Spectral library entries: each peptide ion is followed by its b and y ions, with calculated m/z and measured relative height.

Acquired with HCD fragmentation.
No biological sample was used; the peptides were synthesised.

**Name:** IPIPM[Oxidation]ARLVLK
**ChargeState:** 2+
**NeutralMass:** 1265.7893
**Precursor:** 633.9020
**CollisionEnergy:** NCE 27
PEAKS
1153.713: 5 = y10
1120.691: 8 = b10
1056.660: 15 = y9
1007.607: 10 = b9
943.576: 100 = y8
846.523: 3 = y7
699.488: 2 = y6
577.360: 85 = y10++
560.849: 15 = b10++
528.834: 18 = y9++
504.307: 12 = b9++
472.292: 66 = y8++
421.281: 1 = b4
359.265: 2 = y3
324.228: 31 = b3
260.197: 11 = y2
211.144: 59 = b2
147.113: 13 = y1
//

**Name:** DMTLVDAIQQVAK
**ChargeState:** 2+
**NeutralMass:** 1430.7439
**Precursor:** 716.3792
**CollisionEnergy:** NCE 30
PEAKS
1185.684: 13 = y11
1084.636: 23 = y10
971.552: 79 = y9
872.484: 100 = y8
859.423: 1 = b8
757.457: 25 = y7
746.339: 4 = b7
686.420: 18 = y6
675.302: 1 = b6
573.336: 21 = y5
560.275: 5 = b5
486.280: 1 = y9++
461.206: 16 = b4
445.277: 12 = y4
348.122: 55 = b3
317.218: 8 = y3
247.075: 32 = b2
218.150: 13 = y2
147.113: 7 = y1
//

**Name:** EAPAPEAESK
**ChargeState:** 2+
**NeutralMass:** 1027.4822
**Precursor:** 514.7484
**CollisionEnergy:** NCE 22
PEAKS
828.410: 16 = y8
731.357: 3 = y7
660.320: 36 = y6
450.227: 3 = y9++
414.709: 100 = y8++
369.177: 2 = b4
330.664: 7 = y6++
234.145: 2 = y2
201.087: 5 = b2
//

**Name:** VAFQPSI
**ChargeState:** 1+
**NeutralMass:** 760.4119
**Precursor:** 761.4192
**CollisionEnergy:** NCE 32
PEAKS
543.293: 2 = b5
446.240: 16 = b4
444.245: 4 = y4
318.181: 29 = b3
316.187: 100 = y3
219.134: 26 = y2
171.113: 23 = b2
//

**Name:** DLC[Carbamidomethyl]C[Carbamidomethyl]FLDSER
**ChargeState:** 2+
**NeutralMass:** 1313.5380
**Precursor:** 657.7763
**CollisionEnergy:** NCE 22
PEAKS
1086.434: 24 = y8
926.404: 43 = y7
924.359: 2 = b7
809.332: 6 = b6
766.373: 26 = y6
696.248: 7 = b5
619.305: 23 = y5
600.263: 4 = y9++
549.180: 5 = b4
543.721: 100 = y8++
506.221: 26 = y4
463.705: 2 = y7++
391.194: 12 = y3
389.149: 22 = b3
304.162: 3 = y2
229.118: 13 = b2
175.119: 4 = y1
//

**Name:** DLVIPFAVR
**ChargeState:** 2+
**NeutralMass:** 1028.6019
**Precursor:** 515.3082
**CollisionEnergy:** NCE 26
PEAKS
801.498: 21 = y7
702.430: 33 = y6
589.346: 100 = y5
492.293: 1 = y4
441.271: 8 = b4
351.719: 5 = y6++
328.187: 59 = b3
295.176: 12 = y5++
229.118: 37 = b2
//

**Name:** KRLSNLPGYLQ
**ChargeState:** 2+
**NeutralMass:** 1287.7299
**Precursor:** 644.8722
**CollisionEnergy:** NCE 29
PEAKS
1160.642: 2 = y10
1142.668: 49 = b10
1029.584: 67 = b9
866.521: 17 = b8
809.499: 6 = b7
712.446: 70 = b6
690.382: 3 = y6
599.362: 11 = b5
577.298: 70 = y5
571.838: 71 = b10++
515.296: 70 = b9++
433.764: 10 = b8++
423.224: 3 = y3
405.253: 3 = b7++
398.287: 2 = b3
285.203: 3 = b2
260.160: 62 = y2
147.076: 100 = y1
//

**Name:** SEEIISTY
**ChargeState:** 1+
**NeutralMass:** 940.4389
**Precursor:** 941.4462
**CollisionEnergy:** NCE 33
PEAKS
572.293: 4 = b5
459.209: 41 = b4
370.161: 2 = y3
346.124: 100 = b3
283.129: 8 = y2
217.082: 35 = b2
182.081: 3 = y1
//